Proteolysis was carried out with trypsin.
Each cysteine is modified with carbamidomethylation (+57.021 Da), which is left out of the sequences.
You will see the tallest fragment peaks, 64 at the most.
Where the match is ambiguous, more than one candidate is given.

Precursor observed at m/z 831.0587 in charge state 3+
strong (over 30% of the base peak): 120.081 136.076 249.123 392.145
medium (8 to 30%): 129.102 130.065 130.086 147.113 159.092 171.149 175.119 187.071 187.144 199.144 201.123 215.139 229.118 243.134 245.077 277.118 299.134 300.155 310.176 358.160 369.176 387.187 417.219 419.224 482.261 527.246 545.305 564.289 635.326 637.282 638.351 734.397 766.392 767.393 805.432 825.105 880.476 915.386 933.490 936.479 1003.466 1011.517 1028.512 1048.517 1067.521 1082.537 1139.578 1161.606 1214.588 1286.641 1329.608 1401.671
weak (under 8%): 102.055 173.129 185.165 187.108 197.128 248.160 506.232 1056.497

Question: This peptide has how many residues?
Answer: Length: 21 residues.

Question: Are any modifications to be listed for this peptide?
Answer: None to report.

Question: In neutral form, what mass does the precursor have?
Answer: Multiplying (m/z − 1.00728) by 3 gives a neutral mass of 2490.154 Da.

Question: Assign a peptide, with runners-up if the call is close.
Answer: FEDIEIEDVDFGAMLEESFKK (0.99)

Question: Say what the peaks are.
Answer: 102.055 -> Imm-E, 120.081 -> Imm-F, 129.102 -> y1-H2O, 130.086 -> y1-NH3, 147.113 -> y1, 249.123 -> a2, 277.118 -> b2, 358.160 -> internal EDI, 392.145 -> b3, 638.351 -> y5, 767.393 -> y6, 880.476 -> y7, 1011.517 -> y8, 1139.578 -> y10, 1286.641 -> y11, 1401.671 -> y12
Likely co-fragmented peptide: IGYDFMDYLGAELR (2+, m/z 831.90): 175.119 -> y1, 545.305 -> y5, 936.479 -> y8, 1067.521 -> y9, 1214.588 -> y10, 1329.608 -> y11